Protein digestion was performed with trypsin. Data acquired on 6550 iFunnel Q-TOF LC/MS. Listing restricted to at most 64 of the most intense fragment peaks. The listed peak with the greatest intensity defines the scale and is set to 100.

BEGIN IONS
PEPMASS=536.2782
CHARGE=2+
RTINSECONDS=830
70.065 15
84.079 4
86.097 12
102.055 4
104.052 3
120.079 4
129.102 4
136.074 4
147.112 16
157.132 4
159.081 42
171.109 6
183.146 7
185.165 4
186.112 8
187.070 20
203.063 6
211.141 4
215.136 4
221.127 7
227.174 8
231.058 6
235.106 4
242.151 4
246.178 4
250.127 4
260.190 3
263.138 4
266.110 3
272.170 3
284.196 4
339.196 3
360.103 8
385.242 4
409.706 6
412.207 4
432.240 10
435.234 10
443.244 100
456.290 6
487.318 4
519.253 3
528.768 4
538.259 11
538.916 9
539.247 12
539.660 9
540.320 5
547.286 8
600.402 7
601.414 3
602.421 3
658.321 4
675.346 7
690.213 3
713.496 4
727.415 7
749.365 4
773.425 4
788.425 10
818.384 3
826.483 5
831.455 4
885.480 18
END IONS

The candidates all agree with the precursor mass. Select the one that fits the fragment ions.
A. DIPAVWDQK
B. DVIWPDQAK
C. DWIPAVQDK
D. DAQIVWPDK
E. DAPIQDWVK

E, DAPIQDWVK.

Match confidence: 0.90
Fragment ions:
443.244  y7^2
187.070  b2
885.480  y7
147.112  y1
70.065  imm. P
86.097  imm. L/I
788.425  y6
547.286  y4
675.346  y5
658.321  y5-17
211.141  int. PI
242.151  int. IQ
246.178  y2
129.102  y1-18
266.110  b3-18